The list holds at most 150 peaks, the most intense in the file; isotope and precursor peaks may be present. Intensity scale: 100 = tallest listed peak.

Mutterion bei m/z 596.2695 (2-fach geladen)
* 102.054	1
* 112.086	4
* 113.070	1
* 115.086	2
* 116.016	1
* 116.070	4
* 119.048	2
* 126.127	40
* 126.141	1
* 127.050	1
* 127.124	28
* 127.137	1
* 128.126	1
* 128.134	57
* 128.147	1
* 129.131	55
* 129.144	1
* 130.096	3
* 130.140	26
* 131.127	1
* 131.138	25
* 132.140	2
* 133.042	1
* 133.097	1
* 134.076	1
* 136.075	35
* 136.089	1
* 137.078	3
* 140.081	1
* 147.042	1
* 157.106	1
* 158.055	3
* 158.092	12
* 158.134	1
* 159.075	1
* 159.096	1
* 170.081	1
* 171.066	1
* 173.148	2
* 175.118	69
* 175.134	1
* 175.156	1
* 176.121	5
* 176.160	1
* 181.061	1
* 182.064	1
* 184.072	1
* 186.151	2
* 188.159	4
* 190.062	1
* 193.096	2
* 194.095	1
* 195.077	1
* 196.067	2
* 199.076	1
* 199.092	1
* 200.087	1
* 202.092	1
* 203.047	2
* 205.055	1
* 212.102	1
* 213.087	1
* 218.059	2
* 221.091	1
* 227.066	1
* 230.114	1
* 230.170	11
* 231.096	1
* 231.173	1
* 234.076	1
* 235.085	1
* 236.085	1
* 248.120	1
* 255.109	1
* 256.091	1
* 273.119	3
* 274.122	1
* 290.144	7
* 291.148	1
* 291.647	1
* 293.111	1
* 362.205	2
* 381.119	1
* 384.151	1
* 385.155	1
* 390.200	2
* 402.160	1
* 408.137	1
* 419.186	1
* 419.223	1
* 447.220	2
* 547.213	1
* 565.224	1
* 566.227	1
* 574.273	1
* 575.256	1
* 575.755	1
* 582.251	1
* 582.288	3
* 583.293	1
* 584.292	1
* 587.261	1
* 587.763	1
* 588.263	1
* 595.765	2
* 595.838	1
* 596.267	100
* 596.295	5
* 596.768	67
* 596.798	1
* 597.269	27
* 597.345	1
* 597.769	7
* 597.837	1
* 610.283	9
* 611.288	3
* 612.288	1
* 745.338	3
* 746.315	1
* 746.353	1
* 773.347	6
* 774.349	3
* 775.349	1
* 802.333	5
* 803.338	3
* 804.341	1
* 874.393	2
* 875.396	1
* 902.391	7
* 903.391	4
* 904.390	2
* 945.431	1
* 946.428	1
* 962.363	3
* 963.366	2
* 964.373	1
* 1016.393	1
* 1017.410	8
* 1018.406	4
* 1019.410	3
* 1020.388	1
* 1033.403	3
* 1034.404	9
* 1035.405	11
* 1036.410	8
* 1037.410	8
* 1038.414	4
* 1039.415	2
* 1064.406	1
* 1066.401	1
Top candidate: (tmt)-C(cam)GYYEDR [98%]
PTMs: a TMT 6/10/11-plex tag on the N-terminus and carbamidomethylation on C1
Elemental formula: C48[13C]4H75N12[15N]O17S
Error: +1.3 ppm
Intensity explained: 84%
Bond coverage: 6 of 6
Order not shown by the fragments: none
Explained peaks:
imm. E 102.054
imm. R-NH3 112.086
reporter 126.127
reporter 127.124
reporter 127.137
reporter 128.126
reporter 128.134
reporter 129.131
reporter 129.144
reporter 130.140
reporter 131.138
reporter isotope 132.140
imm. C(cam) 133.042
imm. Y 136.075
imm. Y isotope 137.078
y1-H2O 157.106
y1-NH3 158.092
y1-NH3 isotope 159.096
y1 175.118
y1 isotope 176.121
GY-CO internal 193.096
GY internal 221.091
whole tag 230.170
whole tag isotope 231.173
y2-NH3 273.119
y2-NH3 isotope 274.122
y2 290.144
y2 isotope 291.148
YE internal 293.111
a1 362.205
GYY internal 384.151
GYY internal isotope 385.155
b1 390.200
y3-NH3 402.160
YED internal 408.137
y3 419.186
a2 419.223
b2 447.220
y4-NH3 565.224
y4-NH3 isotope 566.227
y4 582.251
a3 582.288
a3 isotope 583.293
a3 2nd isotope 584.292
p-H2O(2+) 587.261
p-H2O(2+) isotope 587.763
p-H2O(2+) 2nd isotope 588.263
p(2+) 596.267
p(2+) isotope 596.768
p(2+) 2nd isotope 597.269
p(2+) 3rd isotope 597.769
b3 610.283
b3 isotope 611.288
b3 2nd isotope 612.288
b4 773.347
b4 isotope 774.349
b4 2nd isotope 775.349
y6 802.333
y6 isotope 803.338
y6 2nd isotope 804.341
a5 874.393
a5 isotope 875.396
b5 902.391
b5 isotope 903.391
b5 2nd isotope 904.390
b6 1017.410
b6 isotope 1018.406
b6 2nd isotope 1019.410

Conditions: EVs isolated from culture medium; proteins extracted with an exosome protein kit, reduced with DTT, alkylated with iodoacetamide, trypsin digested, C18 desalted, TMT labelled, HPLC fractionated, LC-MS/MS, MaxQuant. Sample conditions: organism: Haematococcus pluvialis; material: extracellular vesicles from culture medium; treatment: high light (350 µmol/m2/s) and sodium acetate (45 mM) stress; extract: exosome protein extraction kit, tryptic peptides; method: TMT labelling, HPLC fractionation, LC-MS/MS. The digestion used trypsin.